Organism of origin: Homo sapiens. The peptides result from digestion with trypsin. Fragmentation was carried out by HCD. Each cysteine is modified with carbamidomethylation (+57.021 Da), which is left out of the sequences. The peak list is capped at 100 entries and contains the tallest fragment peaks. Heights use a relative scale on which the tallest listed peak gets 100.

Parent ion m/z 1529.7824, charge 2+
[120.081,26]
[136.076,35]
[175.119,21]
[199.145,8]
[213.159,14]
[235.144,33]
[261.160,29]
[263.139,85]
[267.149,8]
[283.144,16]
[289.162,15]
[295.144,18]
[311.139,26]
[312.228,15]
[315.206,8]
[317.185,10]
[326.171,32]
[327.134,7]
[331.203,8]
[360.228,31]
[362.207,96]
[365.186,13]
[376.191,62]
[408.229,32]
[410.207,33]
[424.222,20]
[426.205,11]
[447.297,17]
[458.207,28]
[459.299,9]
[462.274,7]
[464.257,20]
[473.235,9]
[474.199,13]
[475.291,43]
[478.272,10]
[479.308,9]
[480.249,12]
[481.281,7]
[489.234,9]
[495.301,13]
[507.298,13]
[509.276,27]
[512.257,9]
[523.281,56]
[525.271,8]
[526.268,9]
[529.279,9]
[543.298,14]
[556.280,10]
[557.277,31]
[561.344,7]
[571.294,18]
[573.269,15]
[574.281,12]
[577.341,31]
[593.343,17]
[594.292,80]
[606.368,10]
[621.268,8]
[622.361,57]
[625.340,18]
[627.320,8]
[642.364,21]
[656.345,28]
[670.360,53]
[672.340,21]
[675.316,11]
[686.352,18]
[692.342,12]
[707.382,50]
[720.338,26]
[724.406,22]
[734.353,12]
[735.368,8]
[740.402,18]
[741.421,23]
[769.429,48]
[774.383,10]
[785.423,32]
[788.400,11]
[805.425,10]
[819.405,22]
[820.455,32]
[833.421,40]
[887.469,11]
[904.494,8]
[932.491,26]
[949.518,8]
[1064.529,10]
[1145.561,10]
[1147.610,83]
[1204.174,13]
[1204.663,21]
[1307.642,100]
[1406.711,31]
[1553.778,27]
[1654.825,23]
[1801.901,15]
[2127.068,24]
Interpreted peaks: y1 +R (175.12); y2 +N (289.16); y3 +S (376.19); y6 +IAF (707.38); y8 +EI (949.52); y10 +PT (1147.61); y11 +C (1307.64); y12 +V (1406.71); y13 +F (1553.78); y14 +T (1654.83); y15 +F (1801.90); y18 +PLD (2127.07); y19++ +Y (1145.56); b2 +YV (263.14); b3 +V (362.21); b4 +L (475.29); b5 +F (622.36); b6 +F (769.43); b7 +Y (932.49); y14-NH3++ (819.41); a2 (235.14); a4 (447.30); a7 (904.49); internal-VV (199.15); internal-VL (213.16); internal-LF (261.16); internal-FF-CO (267.15); internal-FY-CO (283.14); internal-FF (295.14); internal-FY (311.14); internal-VVL (312.23); internal-PLD (326.17); internal-VLF (360.23); internal-LFF (408.23); internal-FFY (458.21); internal-VVLF (459.30); internal-YPLD (489.23); internal-VLFF (507.30); internal-LFFY (571.29); immonium F (120.08); immonium Y (136.08)
Suggested sequence: YVVLFFYPLDFTFVCPTEIIAFSNR (confidence 0.99)
Modifications: only the fixed ones | Chemical formula: C150H212N30O37S | Precursor error: +5.0 ppm | Backbone bonds with an ion: 17 of 24 | Species: Homo sapiens | Stretches of unproven order: Y1-V2, P8-D10, P16-T17, E18-I19, I20-F22